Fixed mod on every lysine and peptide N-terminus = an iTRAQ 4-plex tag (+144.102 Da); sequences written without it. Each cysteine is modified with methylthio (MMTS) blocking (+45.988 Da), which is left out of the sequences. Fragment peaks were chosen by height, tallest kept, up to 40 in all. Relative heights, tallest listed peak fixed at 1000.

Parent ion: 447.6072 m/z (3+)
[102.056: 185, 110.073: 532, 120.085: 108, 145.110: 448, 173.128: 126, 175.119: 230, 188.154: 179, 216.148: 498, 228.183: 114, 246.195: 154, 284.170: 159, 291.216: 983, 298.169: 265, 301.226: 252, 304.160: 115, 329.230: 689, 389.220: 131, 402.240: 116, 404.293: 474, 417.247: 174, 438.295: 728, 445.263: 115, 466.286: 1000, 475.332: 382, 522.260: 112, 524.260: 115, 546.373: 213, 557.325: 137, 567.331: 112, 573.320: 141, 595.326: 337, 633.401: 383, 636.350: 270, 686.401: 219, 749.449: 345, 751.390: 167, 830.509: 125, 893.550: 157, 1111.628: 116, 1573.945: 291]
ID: AIHELSAAIK [confident]
Chemical formula: C55[13C]6H105N15[15N]2O16; Share of listed intensity explained: 66%; Backbone bonds with an ion: 9 of 9; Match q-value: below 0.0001; Protein's organism: Acidithiobacillus ferrooxidans; Residues the ladder does not order: none
Assignments: 466.286 is b3, 291.216 is y1, 438.295 is a3, 329.230 is b2, 110.073 is imm. H, 216.148 is b1, 404.293 is y2, 145.110 is whole tag, 633.401 is y5, 475.332 is y3, 595.326 is b4, 298.169 is b4^2, 546.373 is y4, 102.056 is imm. E, 188.154 is a1, 389.220 is b6-H2O^2, 567.331 is a4

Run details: This one is from Acidithiobacillus ferrooxidans ATCC 53993. Recorded for this sample: strain: ATCC 53993; material: cells; itraq mix: control (114), adapted to 100 mM CdSO4 (115), 60 min shock in 75 mM CdSO4 (116). Proteins were subjected to digestion with trypsin. MS instrument: TripleTOF 5600.